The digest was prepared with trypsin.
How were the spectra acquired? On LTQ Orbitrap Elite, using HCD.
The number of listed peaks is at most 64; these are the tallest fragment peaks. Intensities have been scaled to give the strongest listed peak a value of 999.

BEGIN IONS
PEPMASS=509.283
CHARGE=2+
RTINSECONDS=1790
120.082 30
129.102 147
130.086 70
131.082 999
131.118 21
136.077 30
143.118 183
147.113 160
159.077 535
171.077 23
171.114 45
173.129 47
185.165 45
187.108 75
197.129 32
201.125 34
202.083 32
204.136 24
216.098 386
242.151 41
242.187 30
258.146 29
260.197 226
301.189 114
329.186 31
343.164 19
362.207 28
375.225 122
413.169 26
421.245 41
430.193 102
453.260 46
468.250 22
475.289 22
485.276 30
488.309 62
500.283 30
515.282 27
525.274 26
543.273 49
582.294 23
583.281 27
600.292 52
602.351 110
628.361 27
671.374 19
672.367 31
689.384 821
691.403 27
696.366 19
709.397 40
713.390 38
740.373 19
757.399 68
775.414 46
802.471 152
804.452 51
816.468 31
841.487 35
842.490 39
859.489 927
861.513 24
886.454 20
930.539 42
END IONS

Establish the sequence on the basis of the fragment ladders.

Precursor m/z 509.283 at 2+ works out to 1016.551 Da neutral mass.

y series, read from the C-terminus, beginning at water plus a proton (19.018):
y1 147.113: +128.095 = K
y2 260.197: +113.084 = L/I
y3 375.225: +115.028 = D
y4 488.309: +113.084 = L/I
y5 602.351: +114.042 = N
y6 689.384: +87.033 = S
y7 802.471: +113.087 = L/I
y8 859.489: +57.018 = G
What is left from the last y ion to MH+: 158.07 = a gap (could be A + S, or G + T, in either order)

b ions in order from the N-terminus, measured from a proton (1.007):
b2 159.077: +158.070 = a gap (could be A + S, or G + T, in either order)
b3 216.098: +57.021 = G
b4 329.186: +113.088 = L/I

The steps fix [gap 158.070]GLSNLDLK, where a mass stands for residues that they leave open. I and L are not distinguished.

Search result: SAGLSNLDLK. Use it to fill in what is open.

158.070 Da is SA, whose residues add up to 158.069.
The whole peptide comes to 1016.550 Da, against 1016.551 measured.

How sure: confident
Ion assignments:
129.102  y1-18
130.086  y1-17
131.082  a2
143.118  int(GL-28)
147.113  y1
159.077  b2
171.114  int(GL)
173.129  int(LS-28)
201.125  int(LS)
202.083  int(SN)
216.098  b3
242.151  int(AGL)
242.187  y2-18
258.146  int(GLS)
260.197  y2
301.189  a4
329.186  b4
343.164  int(NLD)
375.225  y3
421.245  y8-18^2+
430.193  int(SNLD)
488.309  y4
500.283  p-18^2+
602.351  y5
671.374  y6-18
689.384  y6
802.471  y7
841.487  y8-18
859.489  y8